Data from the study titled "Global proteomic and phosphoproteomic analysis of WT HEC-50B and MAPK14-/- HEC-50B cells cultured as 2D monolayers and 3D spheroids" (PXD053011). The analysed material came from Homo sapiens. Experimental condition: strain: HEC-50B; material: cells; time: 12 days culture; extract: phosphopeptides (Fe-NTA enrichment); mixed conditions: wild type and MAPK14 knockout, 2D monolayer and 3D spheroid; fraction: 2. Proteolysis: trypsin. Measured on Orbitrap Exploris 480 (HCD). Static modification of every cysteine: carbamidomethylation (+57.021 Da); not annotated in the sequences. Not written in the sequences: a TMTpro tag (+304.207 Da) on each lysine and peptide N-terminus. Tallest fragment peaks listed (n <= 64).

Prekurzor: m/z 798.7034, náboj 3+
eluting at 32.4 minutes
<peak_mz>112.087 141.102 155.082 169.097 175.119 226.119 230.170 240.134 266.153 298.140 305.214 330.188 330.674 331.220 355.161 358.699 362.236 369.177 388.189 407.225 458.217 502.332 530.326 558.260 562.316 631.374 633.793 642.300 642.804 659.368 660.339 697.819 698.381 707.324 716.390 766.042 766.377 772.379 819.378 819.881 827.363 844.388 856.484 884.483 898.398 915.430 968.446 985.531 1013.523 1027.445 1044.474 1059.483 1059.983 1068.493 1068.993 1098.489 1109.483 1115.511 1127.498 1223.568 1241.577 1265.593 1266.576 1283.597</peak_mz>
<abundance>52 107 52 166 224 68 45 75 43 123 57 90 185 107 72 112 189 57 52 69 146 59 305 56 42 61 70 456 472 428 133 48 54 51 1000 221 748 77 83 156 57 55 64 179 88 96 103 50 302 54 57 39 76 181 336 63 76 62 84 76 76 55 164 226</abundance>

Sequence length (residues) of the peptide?
20 residues.

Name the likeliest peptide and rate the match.
GPAEGPAEPAAEAS[Phospho]DEAERR
Probability correct: 0.99

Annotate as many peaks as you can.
[(112.09, "imm. R-NH3"), (141.10, "int PA-CO"), (155.08, "int GP"), (169.10, "int PA"), (175.12, "y1"), (226.12, "int GPA"), (240.13, "int PAA"), (266.15, "y4++"), (298.14, "int PAE"), (305.21, "intact tag"), (330.67, "y5++"), (331.22, "y2"), (355.16, "int PAEG"), (362.24, "b1"), (369.18, "int AEPA"), (388.19, "y6++"), (458.22, "y8-H3PO4++"), (502.33, "a3"), (530.33, "b3"), (558.26, "y10-H3PO4++"), (631.37, "a4"), (642.30, "y12-H3PO4++"), (642.80, "y12-H3PO4++ iso1"), (659.37, "b4"), (660.34, "y5"), (698.38, "b5-H2O"), (716.39, "b5"), (766.04, "prec-H3PO4+++"), (819.38, "y16-H3PO4++"), (819.88, "y16-H3PO4++ iso1"), (844.39, "y7-H3PO4"), (856.48, "a7"), (884.48, "b7"), (915.43, "y8-H3PO4"), (985.53, "a8"), (1013.52, "b8"), (1044.47, "y9-H3PO4"), (1115.51, "y10-H3PO4"), (1283.60, "y12-H3PO4")]

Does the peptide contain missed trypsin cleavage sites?
The missed-cleavage count is 1, with no cut after R19.

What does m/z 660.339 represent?
The ion y5 gives the peak at m/z 660.339; it corresponds to the last 5 residues (EAERR), charge 1+.

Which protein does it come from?
Transmembrane protein 132A (TMEM132A, Q24JP5), residues 516 to 535.

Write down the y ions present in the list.
y1, y2, y4, y5 and y6.